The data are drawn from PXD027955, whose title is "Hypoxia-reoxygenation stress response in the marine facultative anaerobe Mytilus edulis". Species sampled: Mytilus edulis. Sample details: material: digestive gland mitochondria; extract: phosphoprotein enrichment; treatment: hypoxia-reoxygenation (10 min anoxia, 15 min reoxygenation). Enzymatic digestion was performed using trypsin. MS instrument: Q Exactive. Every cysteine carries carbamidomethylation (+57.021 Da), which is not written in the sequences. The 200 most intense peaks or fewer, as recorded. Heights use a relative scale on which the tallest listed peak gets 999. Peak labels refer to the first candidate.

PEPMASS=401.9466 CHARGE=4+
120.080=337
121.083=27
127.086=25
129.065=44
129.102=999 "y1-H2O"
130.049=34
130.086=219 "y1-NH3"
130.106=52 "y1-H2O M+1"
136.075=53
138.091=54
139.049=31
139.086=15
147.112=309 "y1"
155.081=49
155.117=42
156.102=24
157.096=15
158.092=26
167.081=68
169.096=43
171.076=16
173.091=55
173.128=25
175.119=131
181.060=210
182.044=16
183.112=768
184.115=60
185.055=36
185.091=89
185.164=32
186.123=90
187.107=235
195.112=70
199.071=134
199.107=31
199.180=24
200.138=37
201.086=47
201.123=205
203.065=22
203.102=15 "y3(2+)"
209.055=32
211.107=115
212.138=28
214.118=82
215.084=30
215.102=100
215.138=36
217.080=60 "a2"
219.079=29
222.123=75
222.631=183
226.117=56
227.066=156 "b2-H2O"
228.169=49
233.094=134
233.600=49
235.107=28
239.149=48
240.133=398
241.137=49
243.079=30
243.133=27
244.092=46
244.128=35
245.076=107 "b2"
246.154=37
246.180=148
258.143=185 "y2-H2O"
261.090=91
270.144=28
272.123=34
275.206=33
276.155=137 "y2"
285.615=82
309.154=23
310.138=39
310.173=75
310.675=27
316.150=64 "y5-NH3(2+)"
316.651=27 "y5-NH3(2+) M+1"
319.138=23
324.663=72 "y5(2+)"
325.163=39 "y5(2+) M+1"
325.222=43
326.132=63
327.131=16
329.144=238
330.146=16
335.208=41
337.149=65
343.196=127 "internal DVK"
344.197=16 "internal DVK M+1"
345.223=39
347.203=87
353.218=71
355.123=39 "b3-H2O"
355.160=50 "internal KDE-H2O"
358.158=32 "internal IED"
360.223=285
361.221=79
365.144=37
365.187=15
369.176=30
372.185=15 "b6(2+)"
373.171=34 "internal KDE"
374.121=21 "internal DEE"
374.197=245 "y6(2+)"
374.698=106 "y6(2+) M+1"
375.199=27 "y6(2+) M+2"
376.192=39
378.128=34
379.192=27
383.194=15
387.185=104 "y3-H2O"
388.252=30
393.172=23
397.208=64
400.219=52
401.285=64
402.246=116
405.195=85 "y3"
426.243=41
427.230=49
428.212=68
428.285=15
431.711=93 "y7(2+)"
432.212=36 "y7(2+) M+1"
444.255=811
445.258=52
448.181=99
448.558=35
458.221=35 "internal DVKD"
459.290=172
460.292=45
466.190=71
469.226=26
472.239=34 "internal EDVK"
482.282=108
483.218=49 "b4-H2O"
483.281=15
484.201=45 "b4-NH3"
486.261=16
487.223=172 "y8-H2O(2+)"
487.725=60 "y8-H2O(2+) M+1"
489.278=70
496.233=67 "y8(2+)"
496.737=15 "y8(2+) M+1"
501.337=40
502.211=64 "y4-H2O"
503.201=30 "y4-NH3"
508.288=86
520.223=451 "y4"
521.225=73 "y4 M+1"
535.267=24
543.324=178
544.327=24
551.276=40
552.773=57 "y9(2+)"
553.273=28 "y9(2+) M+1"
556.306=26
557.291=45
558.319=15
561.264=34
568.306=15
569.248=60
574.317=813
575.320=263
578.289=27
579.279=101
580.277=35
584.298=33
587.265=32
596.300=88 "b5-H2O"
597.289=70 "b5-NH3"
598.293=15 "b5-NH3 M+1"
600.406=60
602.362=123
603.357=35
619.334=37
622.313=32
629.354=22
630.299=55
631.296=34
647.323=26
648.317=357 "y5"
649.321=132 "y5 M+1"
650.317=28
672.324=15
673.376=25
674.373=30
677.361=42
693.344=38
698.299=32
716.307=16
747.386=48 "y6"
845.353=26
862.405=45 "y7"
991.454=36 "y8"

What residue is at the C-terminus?
The residue is lysine (K).

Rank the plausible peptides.
1) EDQKIEDVKDEEK, confident

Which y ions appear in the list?
y1, y2, y3, y4, y5, y6, y7, y8 and y9.

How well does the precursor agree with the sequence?
A theoretical m/z of 401.9467 puts the error at -0.3 ppm.

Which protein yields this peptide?
NAD-dependent epimerase/dehydratase domain-containing protein (MEDL_32712, A0A8S3SEA7), residues 405 to 417.